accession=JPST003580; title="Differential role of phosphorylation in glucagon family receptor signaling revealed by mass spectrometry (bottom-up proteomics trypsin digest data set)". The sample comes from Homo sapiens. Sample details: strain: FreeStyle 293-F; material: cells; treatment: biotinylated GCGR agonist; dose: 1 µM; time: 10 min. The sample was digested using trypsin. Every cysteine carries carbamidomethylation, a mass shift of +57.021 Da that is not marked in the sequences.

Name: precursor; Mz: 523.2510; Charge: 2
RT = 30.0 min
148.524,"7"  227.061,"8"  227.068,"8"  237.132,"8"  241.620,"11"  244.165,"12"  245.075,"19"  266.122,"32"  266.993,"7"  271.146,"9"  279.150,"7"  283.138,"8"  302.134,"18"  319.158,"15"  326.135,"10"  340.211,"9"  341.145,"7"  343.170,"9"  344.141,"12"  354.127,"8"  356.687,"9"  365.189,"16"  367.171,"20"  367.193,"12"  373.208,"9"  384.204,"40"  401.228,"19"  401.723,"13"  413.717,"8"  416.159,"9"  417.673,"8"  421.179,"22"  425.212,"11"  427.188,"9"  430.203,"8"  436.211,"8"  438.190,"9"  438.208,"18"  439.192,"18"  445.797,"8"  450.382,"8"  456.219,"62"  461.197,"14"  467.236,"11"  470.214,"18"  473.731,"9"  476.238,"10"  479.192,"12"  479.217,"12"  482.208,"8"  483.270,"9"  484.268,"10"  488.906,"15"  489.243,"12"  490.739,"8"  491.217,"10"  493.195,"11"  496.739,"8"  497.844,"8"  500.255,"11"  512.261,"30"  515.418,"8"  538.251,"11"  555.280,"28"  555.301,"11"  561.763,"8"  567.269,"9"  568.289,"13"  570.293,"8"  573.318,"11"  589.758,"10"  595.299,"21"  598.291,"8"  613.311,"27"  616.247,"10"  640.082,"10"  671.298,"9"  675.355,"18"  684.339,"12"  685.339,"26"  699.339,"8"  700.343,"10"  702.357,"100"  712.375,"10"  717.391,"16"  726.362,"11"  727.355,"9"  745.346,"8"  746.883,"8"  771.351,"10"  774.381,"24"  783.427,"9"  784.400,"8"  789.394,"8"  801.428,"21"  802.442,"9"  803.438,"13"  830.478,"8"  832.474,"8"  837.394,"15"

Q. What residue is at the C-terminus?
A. Alanine, A.

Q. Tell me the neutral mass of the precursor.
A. Computed: 1044.487 Da. Method: (m/z − 1.00728) × 2.

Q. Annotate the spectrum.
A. 227.068 b2-H2O; 245.075 b2; 302.134 y3-NH3; 319.158 y3; 326.135 b3-H2O; 343.170 y6-NH3²⁺; 344.141 b3; 367.171 int. HQT; 384.204 int. FVH; 438.208 y4-H2O; 439.192 y4-NH3; 456.219 y4; 470.214 b8-NH3²⁺; 483.270 int. VFVH; 491.217 b4; 512.261 int. FVHQ; 538.251 y5-NH3; 555.280 y5; 684.339 y6-H2O; 685.339 y6-NH3; 699.339 a6; 702.357 y6; 727.355 b6; 783.427 y7-H2O; 784.400 y7-NH3; 801.428 y7; 837.394 b7-H2O

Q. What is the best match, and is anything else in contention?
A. EDVFVHQTA - firm

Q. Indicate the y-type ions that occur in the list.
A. y3, y4, y5, y6 and y7.

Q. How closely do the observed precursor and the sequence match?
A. The theoretical m/z is 523.2511, which gives an error of -0.2 ppm.